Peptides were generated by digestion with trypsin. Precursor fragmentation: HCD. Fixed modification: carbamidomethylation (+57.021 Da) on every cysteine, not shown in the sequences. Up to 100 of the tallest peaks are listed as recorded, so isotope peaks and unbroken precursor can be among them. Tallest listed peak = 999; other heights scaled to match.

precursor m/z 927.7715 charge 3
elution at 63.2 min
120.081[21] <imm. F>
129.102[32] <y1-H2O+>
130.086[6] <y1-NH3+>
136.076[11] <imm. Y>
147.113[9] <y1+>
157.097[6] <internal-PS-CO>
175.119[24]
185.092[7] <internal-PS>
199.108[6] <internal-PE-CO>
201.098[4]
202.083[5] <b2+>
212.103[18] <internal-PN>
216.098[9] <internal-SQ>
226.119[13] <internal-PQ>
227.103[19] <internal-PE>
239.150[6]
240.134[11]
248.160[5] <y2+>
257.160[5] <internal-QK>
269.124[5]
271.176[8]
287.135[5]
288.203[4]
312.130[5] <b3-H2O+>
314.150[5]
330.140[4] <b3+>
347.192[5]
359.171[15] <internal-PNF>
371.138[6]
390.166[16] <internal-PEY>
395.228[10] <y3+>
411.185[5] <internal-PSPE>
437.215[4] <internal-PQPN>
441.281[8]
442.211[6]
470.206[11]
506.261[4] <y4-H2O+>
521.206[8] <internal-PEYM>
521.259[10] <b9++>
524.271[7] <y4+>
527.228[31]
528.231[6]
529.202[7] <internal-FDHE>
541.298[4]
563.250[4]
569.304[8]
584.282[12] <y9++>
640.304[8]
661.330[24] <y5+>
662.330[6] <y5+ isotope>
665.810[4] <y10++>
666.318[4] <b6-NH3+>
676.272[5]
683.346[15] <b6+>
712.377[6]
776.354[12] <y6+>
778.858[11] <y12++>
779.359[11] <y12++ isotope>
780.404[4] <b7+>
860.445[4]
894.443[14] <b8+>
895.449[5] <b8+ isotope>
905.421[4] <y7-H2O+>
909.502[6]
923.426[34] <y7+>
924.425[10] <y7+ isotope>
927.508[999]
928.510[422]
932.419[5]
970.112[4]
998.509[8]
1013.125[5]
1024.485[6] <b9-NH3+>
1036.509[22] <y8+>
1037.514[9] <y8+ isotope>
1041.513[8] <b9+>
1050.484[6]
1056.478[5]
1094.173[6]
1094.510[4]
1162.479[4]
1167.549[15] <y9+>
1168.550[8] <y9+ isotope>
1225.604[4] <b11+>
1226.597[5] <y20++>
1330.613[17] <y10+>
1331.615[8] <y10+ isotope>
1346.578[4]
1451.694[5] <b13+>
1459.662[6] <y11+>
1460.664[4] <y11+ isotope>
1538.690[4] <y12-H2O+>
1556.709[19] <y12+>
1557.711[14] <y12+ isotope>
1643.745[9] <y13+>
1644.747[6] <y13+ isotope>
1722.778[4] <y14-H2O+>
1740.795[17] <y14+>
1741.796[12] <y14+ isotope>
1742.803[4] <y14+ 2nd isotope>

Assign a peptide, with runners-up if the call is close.
[Carbamyl]-ASQKPQPNFPSPEYMIFDHEFTK
Confidence: 0.99

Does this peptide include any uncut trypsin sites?
Missed sites: 0.